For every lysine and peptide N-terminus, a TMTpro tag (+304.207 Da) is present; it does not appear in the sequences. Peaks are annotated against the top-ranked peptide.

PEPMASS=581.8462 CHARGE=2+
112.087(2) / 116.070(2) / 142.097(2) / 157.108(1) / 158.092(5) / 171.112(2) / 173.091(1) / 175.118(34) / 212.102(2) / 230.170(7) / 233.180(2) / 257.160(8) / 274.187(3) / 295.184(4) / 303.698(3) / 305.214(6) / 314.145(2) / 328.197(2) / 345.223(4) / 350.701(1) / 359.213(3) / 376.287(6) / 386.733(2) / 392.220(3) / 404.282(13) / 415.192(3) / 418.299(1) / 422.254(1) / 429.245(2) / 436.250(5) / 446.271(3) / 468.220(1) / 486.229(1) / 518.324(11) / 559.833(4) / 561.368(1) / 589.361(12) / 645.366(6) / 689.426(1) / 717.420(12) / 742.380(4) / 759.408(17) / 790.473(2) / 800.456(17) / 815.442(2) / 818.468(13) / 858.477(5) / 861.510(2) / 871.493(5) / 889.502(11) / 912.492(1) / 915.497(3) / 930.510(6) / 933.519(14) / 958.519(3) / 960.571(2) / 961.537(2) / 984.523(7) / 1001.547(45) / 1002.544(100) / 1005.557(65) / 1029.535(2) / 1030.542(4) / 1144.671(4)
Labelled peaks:
175.118  y1
800.456  b5-H2O
759.408  y7
404.282  b1
818.468  b5
589.361  b3
717.420  b4
518.324  b2
889.502  b6
257.160  y2-NH3
645.366  y6
305.214  cleaved tag
376.287  a1
871.493  b6-H2O
158.092  y1-NH3
345.223  y3
742.380  y7-NH3
274.187  y2
446.271  y4
415.192  int. NAQT
314.145  int. NAQ
328.197  y3-NH3
429.245  y4-NH3
112.087  immonium R-NH3
861.510  a6
790.473  a5
561.368  a3
689.426  a4
157.108  y1-H2O
Peptide candidates: {"VNAQTAVR": "99%"}
PTMs: only the fixed ones; Elemental formula: C43[13C]7H88N14[15N]2O15; Intensity explained: 40%; Protein: Myomesin 2 (Myom2, Q14BI5); Position in protein: 559-566; Species: Mus musculus; Precursor neutral mass: 1161.678 Da; Order not fixed by the main ion series: none

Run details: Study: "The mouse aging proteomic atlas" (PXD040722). Taxon: Mus musculus. Sample details: strain: C57BL/6J; genotype: wild type; mixed in run: ages 6, 15, 24 and 30 months. Protease: trypsin. MS used: Orbitrap Fusion Lumos.